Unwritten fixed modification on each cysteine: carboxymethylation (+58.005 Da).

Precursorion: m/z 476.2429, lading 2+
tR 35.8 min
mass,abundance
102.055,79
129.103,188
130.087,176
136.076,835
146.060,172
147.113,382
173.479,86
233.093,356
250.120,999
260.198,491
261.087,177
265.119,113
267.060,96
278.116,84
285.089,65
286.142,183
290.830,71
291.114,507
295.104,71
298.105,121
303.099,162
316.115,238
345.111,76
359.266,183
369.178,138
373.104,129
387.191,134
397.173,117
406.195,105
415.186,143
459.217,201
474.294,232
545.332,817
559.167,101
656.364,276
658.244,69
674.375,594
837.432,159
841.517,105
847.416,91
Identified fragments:
147.11  y1+
260.20  y2+
359.27  y3+
474.29  y4+
545.33  y5+
674.38  y6+
837.43  y7+
278.12  b2+
129.10  y1-H2O+
130.09  y1-NH3+
656.36  y6-H2O+
261.09  b2-NH3+
250.12  a2+
286.14  internal ADV
298.11  internal EAD-H2O
316.12  internal EAD
415.19  internal EADV
102.06  imm E
136.08  imm Y
Top hit: NYEADVLK
Reliability: very high
Could also be: none
Modified residues: none
Calculated monoisotopic mass: 950.4709 Da
Share of listed intensity explained: 68%
Bond coverage: 7 of 7
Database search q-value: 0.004
Species: Mytilus edulis
Observed mass: 950.471 Da
Residues whose order the peaks leave open: none

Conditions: The origin of the sample is Mytilus edulis. The peptides come from proteins digested with trypsin. The experiment used Orbitrap Fusion as its mass spectrometer.